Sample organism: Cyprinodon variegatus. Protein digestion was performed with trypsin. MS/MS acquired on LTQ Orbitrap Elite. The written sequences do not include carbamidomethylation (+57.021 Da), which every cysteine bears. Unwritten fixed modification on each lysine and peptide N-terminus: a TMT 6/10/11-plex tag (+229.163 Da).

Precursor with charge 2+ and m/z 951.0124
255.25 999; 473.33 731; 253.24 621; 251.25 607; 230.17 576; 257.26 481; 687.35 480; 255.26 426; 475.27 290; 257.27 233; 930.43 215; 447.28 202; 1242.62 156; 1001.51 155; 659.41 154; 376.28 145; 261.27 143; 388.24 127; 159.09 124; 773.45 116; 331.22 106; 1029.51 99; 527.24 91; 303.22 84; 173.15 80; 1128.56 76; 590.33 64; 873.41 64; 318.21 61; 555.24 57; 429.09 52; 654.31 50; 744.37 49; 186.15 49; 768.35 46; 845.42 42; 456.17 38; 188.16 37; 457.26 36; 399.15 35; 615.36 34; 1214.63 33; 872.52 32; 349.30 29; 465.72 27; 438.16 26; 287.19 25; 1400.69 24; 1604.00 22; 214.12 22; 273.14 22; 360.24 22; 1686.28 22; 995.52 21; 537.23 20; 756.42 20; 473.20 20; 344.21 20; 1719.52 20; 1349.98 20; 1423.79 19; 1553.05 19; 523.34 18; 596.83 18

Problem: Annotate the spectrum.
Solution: imm(W) = 159.09 | cleaved tag = 230.17 | a1 = 303.22 | b1 = 331.22 | a2 = 360.24 | y1 = 376.28 | b2 = 388.24 | internal-PN(deam)GE = 399.15 | a3 = 447.28 | internal-PN(deam)GEG = 456.17 | b3-H2O = 457.26 | y2 = 473.33 | b3 = 475.27 | internal-PN(deam)GEGV = 555.24 | y3 = 659.41 | b5 = 687.35 | b6 = 744.37 | y4-NH3 = 756.42 | y4 = 773.45 | a7 = 845.42 | y5 = 872.52 | b7 = 873.41 | b8 = 930.43 | a9 = 1001.51 | b9 = 1029.51 | b10 = 1128.56 | a11 = 1214.63 | b11 = 1242.62

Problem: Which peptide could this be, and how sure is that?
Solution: TGSPN(deam)GEGVVNWPK (confidence 0.98)

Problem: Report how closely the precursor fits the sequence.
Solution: Theoretical m/z 951.0121; mass error +0.3 ppm.

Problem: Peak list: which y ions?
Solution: y1, y2, y3, y4 and y5.

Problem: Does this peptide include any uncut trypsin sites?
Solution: No.

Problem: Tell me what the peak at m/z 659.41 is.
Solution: That's y3 at m/z 659.41, in other words the last 3 residues (WPK), charge 1+.